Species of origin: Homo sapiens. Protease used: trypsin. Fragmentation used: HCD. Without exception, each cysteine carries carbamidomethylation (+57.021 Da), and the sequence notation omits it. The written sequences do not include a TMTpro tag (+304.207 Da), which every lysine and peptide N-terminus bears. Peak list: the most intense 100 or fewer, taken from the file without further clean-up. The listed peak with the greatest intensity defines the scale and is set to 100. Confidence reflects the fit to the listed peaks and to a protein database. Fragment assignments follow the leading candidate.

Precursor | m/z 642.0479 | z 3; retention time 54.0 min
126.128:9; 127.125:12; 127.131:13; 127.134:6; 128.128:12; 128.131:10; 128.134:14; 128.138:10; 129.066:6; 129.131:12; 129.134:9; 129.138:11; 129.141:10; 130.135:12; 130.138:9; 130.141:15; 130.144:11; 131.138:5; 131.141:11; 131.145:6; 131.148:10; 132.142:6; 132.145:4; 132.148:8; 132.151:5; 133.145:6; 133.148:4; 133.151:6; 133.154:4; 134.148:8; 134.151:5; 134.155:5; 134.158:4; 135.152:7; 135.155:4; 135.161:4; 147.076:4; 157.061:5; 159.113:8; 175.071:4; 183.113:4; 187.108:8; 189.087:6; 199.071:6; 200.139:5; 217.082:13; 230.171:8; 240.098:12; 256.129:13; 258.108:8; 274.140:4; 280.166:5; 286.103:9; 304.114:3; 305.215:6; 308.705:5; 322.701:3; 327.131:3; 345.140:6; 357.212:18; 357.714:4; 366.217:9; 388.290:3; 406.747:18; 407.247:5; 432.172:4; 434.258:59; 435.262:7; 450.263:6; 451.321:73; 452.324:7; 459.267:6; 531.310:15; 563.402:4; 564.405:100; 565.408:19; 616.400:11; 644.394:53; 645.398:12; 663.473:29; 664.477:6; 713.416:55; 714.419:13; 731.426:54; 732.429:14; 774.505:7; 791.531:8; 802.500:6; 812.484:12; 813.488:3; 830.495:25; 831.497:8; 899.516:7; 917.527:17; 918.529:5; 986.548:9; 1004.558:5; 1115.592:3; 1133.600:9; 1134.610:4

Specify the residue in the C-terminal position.
Lysine [K].

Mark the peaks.
| m/z | ion |
|---|---|
| 126.128 | tag reporter |
| 127.125 | tag reporter |
| 127.131 | tag reporter |
| 127.134 | tag reporter |
| 128.128 | tag reporter |
| 128.131 | tag reporter |
| 128.134 | tag reporter |
| 128.138 | tag reporter |
| 129.131 | tag reporter |
| 129.134 | tag reporter |
| 129.138 | tag reporter |
| 129.141 | tag reporter |
| 130.135 | tag reporter |
| 130.138 | tag reporter |
| 130.141 | tag reporter |
| 130.144 | tag reporter |
| 131.138 | tag reporter |
| 131.141 | tag reporter |
| 131.145 | tag reporter |
| 131.148 | tag reporter |
| 132.142 | tag reporter |
| 132.145 | tag reporter |
| 132.148 | tag reporter |
| 132.151 | tag reporter |
| 133.145 | tag reporter |
| 133.148 | tag reporter |
| 133.151 | tag reporter |
| 133.154 | tag reporter |
| 134.148 | tag reporter |
| 134.151 | tag reporter |
| 134.155 | tag reporter |
| 134.158 | tag reporter |
| 135.152 | tag reporter |
| 135.155 | tag reporter |
| 135.161 | tag reporter |
| 147.076 | SS-CO internal |
| 157.061 | SS-H2O internal |
| 159.113 | SV-CO internal |
| 175.071 | SS internal |
| 187.108 | SV internal |
| 189.087 | SE-CO internal |
| 199.071 | SE-H2O internal |
| 217.082 | SE internal |
| 240.098 | EQ-H2O internal |
| 256.129 | SVS-H2O internal |
| 258.108 | EQ internal |
| 274.140 | SVS internal |
| 286.103 | SSE-H2O internal |
| 304.114 | SSE internal |
| 305.215 | intact tag |
| 327.131 | SEQ-H2O internal |
| 345.140 | SEQ internal |
| 432.172 | SSEQ internal |
| 434.258 | b1 |
| 435.262 | b1 13C |
| 451.321 | y1 |
| 452.324 | y1 13C |
| 531.310 | b2 |
| 564.405 | y2 |
| 565.408 | y2 13C |
| 616.400 | a3 |
| 644.394 | b3 |
| 645.398 | b3 13C |
| 663.473 | y3 |
| 664.477 | y3 13C |
| 713.416 | b4-H2O |
| 714.419 | b4-H2O 13C |
| 731.426 | b4 |
| 732.429 | b4 13C |
| 774.505 | y4-NH3 |
| 791.531 | y4 |
| 802.500 | a5 |
| 812.484 | b5-H2O |
| 813.488 | b5-H2O 13C |
| 830.495 | b5 |
| 831.497 | b5 13C |
| 899.516 | b6-H2O |
| 917.527 | b6 |
| 918.529 | b6 13C |
| 986.548 | b7-H2O |
| 1004.558 | b7 |
| 1115.592 | b8-H2O |
| 1133.600 | b8 |
| 1134.610 | b8 13C |

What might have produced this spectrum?
EPISVSSEQVLK (0.99)

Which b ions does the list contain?
b1, b2, b3, b4, b5, b6, b7 and b8.

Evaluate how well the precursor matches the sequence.
The m/z should be 642.0464 in theory, so the error is +2.3 ppm.

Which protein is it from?
Carbonic anhydrase 2 (CA2, P00918), residues 213 to 224.

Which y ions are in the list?
y1, y2, y3 and y4.